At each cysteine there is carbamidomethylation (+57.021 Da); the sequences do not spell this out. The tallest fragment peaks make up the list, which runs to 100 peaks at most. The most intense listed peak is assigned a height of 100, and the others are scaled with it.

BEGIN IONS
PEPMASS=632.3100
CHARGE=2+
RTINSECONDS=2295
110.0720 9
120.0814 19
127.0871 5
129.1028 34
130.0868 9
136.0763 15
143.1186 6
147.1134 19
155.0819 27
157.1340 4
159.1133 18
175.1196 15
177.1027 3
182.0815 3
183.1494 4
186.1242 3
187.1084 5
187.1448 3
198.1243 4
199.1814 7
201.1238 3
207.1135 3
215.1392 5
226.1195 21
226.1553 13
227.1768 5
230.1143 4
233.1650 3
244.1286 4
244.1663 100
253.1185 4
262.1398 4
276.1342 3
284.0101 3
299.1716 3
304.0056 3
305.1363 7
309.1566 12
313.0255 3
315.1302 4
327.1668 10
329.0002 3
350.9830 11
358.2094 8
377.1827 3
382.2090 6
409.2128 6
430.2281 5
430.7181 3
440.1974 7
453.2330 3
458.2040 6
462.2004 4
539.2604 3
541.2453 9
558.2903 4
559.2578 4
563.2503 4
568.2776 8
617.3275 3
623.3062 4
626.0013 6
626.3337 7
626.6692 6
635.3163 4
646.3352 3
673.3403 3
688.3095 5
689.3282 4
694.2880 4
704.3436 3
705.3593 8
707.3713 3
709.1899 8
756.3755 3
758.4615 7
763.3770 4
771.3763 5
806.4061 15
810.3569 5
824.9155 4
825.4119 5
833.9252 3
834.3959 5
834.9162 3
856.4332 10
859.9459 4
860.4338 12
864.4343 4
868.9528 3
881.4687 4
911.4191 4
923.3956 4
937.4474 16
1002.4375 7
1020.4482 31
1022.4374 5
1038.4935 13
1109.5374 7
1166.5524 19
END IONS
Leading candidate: PGATMTFQADPK
Assignment confidence: 99%
Molecular formula: C55H86N14O18S | Monoisotopic mass: 1262.5965 Da | Matched intensity: 57% | Bonds covered: 10 of 11 | Protein match: Meiotic recombination protein DMC1/LIM15 homolog (DMC1, Q14565) | Position in protein: 274-285 | Protein's organism: Homo sapiens | Order taken from the database: A9-D10
Labelled peaks: 147.11 y1, 244.17 y2, 430.23 y4, 558.29 y5, 705.36 y6, 806.41 y7, 937.45 y8, 1038.49 y9, 1109.54 y10, 1166.55 y11, 155.08 b2, 226.12 b3, 327.17 b4, 458.20 b5, 559.26 b6, 1020.45 b10, 129.10 y1-H2O, 130.09 y1-NH3, 226.16 y2-H2O, 309.16 b4-H2O, 440.20 b5-H2O, 541.25 b6-H2O, 688.31 b7-H2O, 1002.44 b10-H2O, 127.09 a2, 198.12 a3, 299.17 a4, 623.31 p-H2O^2, 230.11 int. GAT, 276.13 int. FQ, 315.13 int. QAD, 377.18 int. TFQ, 462.20 int. FQAD, 120.08 F immonium

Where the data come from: Sampled organism(s): Homo sapiens. Fragment ions were generated by HCD.